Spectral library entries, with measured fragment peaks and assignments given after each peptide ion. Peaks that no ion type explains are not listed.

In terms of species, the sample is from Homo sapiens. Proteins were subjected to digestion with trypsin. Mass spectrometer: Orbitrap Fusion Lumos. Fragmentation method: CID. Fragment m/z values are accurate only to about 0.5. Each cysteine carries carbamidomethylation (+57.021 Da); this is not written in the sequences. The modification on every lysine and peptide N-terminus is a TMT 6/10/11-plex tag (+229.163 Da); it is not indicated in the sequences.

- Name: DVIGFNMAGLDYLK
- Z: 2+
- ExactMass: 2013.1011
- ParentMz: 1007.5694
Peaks
345.1	0.49 [b1+]
376.2	0.53 [y1+]
444.1	0.32 [b2+]
557.3	0.43 [b3+]
652.3	1.00 [y3+]
767.3	0.33 [y4+]
875.4	0.63 [b6+]
937.5	0.42 [y6+]
1077.5	0.39 [b8+]
1253.4	0.45 [y9+]
1362.5	0.83 [b11+]
1457.6	0.62 [y11+]
1570.7	0.51 [y12+]
1638.7	0.33 [b13+]
//
Posterior probability: 90%

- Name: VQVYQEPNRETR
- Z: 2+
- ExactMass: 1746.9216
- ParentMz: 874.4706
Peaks
276.2	0.18 [y2+]
329.2	0.10 [b1+]
457.2	0.19 [b2+]
556.2	0.14 [b3+]
710.5	0.08 [y11++]
719.3	0.12 [b4+]
755.3	0.15 [y6-NH3+]
756.3	0.09 [y6-NH3+ isotope]
772.3	0.45 [y6+]
773.3	0.28 [y6+ isotope]
787.6	0.20 [b11++]
847.4	0.17 [b5+]
865.7	0.53 [p-H2O++]
866.4	1.00 [p-NH3++]
976.4	0.62 [b6+]
977.4	0.48 [b6+ isotope]
1472.6	0.31 [b10+]
1573.6	0.09 [b11+]
//
Posterior probability: 99%

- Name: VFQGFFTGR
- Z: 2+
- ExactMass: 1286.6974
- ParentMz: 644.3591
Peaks
301.2	0.20 [a1+]
329.2	0.36 [b1+]
476.3	0.20 [b2+]
604.3	0.27 [b3+]
633.3	0.07 [a4+]
635.4	0.55 [p-H2O++]
661.3	0.20 [b4+]
684.2	0.27 [y6+]
780.4	0.09 [a5+]
808.3	0.42 [b5+]
809.3	0.10 [b5+ isotope]
812.3	0.22 [y7+]
955.4	0.33 [b6+]
959.3	1.00 [y8+]
960.3	0.24 [y8+ isotope]
1056.4	0.17 [b7+]
1113.4	0.16 [b8+]
//
Posterior probability: 99%

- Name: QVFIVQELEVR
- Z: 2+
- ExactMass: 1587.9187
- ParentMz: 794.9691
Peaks
274.1	0.26 [y2+]
358.1	0.45 [b1+]
457.2	0.45 [b2+]
516.2	0.37 [y4+]
604.3	0.59 [b3+]
717.4	0.73 [b4+]
816.3	0.48 [b5+]
872.3	0.48 [y7+]
944.4	0.34 [b6+]
985.3	0.42 [y8+]
1073.4	0.58 [b7+]
1132.5	1.00 [y9+]
1133.5	0.24 [y9+ isotope]
1231.5	0.68 [y10+]
1232.4	0.25 [y10+ isotope]
1315.6	0.61 [b9+]
1316.5	0.23 [b9+ isotope]
//
Posterior probability: 99%